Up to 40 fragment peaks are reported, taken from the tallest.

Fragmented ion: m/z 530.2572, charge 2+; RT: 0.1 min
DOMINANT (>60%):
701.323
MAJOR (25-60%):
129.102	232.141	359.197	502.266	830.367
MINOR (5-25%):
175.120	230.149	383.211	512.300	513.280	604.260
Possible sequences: {"TKEPAGEN[Deamidated]GR": 0.95}
Formula: C42H70N14O18
Precursor mass error: +0.6 ppm
Matched intensity: 68%
Bond coverage: 5 of 9
Source protein: NADPH--cytochrome P450 reductase (Por, P37040)
Order not shown by the fragments: T1-K2, A5-N8
Ion assignments:
* 175.120 = y1
* 230.149 = b2
* 232.141 = y2
* 359.197 = b3
* 604.260 = y6
* 701.323 = y7
* 830.367 = y8

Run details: The origin of the sample is Mus musculus. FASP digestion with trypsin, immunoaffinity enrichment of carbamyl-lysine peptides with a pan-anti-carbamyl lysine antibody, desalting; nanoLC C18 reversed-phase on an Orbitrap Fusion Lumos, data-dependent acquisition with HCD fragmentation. The protease used was trypsin. For these measurements the instrument was Orbitrap Fusion Lumos and fragmentation was done by HCD.